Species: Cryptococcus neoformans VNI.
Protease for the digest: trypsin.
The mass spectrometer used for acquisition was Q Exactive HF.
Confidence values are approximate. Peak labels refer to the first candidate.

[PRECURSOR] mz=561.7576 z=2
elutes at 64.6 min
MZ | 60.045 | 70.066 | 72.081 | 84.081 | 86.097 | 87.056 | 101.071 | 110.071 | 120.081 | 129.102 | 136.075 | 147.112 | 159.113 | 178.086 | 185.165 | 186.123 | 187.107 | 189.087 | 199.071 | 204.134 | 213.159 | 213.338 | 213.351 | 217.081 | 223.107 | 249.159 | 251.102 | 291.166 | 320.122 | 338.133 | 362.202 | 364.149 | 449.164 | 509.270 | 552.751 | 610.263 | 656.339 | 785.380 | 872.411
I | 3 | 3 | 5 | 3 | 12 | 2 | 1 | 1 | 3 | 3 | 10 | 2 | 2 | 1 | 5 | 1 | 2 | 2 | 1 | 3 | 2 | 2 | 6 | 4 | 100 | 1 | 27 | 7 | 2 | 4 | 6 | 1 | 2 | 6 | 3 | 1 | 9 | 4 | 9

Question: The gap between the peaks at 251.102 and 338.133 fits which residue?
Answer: The peaks are 87.031 apart, matching serine (S) with residue mass 87.032.

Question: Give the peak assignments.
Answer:
60.045 a1
84.081 Imm-K-NH3
120.081 Imm-F
129.102 y1-H2O
136.075 Imm-Y
147.112 y1
186.123 y2-H2O
187.107 y2-NH3
189.087 int(SE-CO)
199.071 int(SE-H2O)
204.134 y2
217.081 int(SE)
223.107 a2
251.102 b2
291.166 y3
320.122 b3-H2O
338.133 b3
362.202 y4
364.149 int(SEF)
449.164 b4-H2O
509.270 y5
552.751 precursor-H2O^2
656.339 y6
785.380 y7
872.411 y8

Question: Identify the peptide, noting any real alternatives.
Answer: SYSEFFASGK
Match confidence: secure

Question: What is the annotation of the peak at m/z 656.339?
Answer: The signal at m/z 656.339 corresponds to y6, namely the last 6 residues (FFASGK), charge 1+.

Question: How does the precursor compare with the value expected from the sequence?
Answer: That is an error of -2.0 ppm, since the calculated m/z is 561.7587.

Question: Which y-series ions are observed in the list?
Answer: y1, y2, y3, y4, y5, y6, y7 and y8.

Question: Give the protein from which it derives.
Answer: leucine--tRNA ligase (CNAG_06123, J9VVR3), residues 56 to 65.